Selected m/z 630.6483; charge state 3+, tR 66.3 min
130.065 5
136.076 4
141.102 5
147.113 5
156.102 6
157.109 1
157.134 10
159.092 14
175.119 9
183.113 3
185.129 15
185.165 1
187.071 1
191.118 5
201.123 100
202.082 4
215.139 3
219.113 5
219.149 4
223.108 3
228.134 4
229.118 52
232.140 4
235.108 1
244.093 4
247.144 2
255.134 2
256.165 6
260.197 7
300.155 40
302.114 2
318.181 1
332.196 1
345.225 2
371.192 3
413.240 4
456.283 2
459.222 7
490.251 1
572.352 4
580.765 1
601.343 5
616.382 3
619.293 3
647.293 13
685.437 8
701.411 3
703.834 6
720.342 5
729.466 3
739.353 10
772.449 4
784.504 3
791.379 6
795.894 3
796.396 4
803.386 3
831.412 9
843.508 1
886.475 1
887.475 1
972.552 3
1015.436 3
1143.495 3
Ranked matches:
1. DIALAFVQDNRPASC[Carbamidomethyl]GR	0.99
Elemental formula: C79H128N26O26S
Mass error: +0.9 ppm
Share of listed intensity explained: 72%
Cleavages seen: 9 of 16
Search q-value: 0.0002
Order not fixed by the main ion series: D1-I2, F6-V7, Q8-D9, N10-R11, P12-C15
Marked peaks:
157.109	y1-H2O
157.134	int. IA-CO
175.119	y1
185.129	int. IA
191.118	int. AF-CO
201.123	a2
219.113	int. AF
219.149	int. FV-CO
228.134	int. VQ
229.118	b2
232.140	y2
244.093	int. QD
247.144	int. FV
256.165	int. ALA
300.155	b3
318.181	int. AFV
332.196	int. LAF
413.240	b4
459.222	y8^2
580.765	y10^2
647.293	y6
703.834	y12^2
739.353	y13^2
795.894	y14^2
796.396	y14^2 iso1
831.412	y15^2
1015.436	y9-NH3
1143.495	y10-NH3

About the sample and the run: Digested with trypsin. The experiment used Q Exactive as its mass spectrometer.